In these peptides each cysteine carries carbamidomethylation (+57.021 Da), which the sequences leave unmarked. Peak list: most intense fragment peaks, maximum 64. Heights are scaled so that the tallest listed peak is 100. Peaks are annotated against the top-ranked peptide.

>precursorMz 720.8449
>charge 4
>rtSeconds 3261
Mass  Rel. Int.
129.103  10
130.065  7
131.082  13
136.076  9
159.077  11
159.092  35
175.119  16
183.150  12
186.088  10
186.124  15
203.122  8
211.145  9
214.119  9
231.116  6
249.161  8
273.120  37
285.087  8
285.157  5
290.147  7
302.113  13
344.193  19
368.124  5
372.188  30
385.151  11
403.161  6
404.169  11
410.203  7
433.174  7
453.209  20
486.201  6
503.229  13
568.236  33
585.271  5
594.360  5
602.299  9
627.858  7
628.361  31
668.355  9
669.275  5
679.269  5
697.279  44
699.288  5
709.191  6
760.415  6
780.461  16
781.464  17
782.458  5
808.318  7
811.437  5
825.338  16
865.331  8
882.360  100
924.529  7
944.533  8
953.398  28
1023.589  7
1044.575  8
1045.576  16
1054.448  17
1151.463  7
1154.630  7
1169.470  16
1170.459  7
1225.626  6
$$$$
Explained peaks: {"y1 +R": 175.119, "y2 +D": 290.147, "y3 +Y": 453.209, "y4 +D": 568.236, "y5 +E": 697.279, "y6 +Q": 825.338, "y7 +G": 882.360, "y8 +A": 953.398, "y9 +T": 1054.448, "y10 +D": 1169.470, "b2 +SA": 159.077, "b3 +N": 273.120, "b4 +V": 372.188, "b5 +M": 503.229, "b6 +V": 602.299, "y5-H2O": 679.269, "y6-NH3": 808.318, "y6-H2O++": 404.169, "y7-NH3": 865.331, "y7-NH3++": 433.174, "y10-H2O": 1151.463, "y11-H2O++": 669.275, "b5-NH3": 486.201, "b6-NH3": 585.271, "a2": 131.082, "a4": 344.193, "AN internal": 186.088, "NV-CO internal": 186.124, "VM-CO internal": 203.122, "NV internal": 214.119, "VM internal": 231.116, "ANV internal": 285.157, "WD internal": 302.113, "WDT-H2O internal": 385.151, "WDT internal": 403.161, "PVNLGL internal": 594.360, "immonium Y": 136.076, "immonium W": 159.092}
Call: SANVMVDSKPVNLGLWDTAGQEDYDR - 99%
Explained intensity: 72% | Backbone bonds with an ion: 15 of 25 | Protein: Ras-related C3 botulinum toxin substrate 2 (RAC2, P15153) | Position in protein: 41-66 | Observed mass: 2879.350 Da | Residues the ladder does not order: S1-A2, D7-W16

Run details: Sample species: Homo sapiens. Fragmentation mode: HCD.